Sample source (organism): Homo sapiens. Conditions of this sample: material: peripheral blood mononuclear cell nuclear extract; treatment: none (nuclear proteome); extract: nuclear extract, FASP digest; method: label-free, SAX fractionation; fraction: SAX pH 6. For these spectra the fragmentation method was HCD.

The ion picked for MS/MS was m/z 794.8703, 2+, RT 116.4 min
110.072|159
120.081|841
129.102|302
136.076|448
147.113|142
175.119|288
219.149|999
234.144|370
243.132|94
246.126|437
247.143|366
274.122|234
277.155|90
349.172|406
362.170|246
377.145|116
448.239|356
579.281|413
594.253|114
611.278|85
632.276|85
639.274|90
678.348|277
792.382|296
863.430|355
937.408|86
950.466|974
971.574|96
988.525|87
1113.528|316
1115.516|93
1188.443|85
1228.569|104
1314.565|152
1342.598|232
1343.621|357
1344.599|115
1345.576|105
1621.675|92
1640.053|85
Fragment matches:
147.113: y1
234.144: y2
349.172: y3
448.239: y4
579.281: y5
678.348: y6
792.382: y7
863.430: y8
950.466: y9
1113.528: y10
1342.598: y12
247.143: b2
362.170: b3
639.274: b5
129.102: y1-18
219.149: a2
611.278: a5
377.145: FDN internal
120.081: F immonium
136.076: Y immonium
Ranking:
1) VFDNYSANVMVDSK (prob. 0.99)
Theoretical neutral mass: 1587.7239 Da
Precursor mass error: +1.3 ppm
Matched intensity: 72%
Source protein: Ras-related C3 botulinum toxin substrate 2 (RAC2, P15153)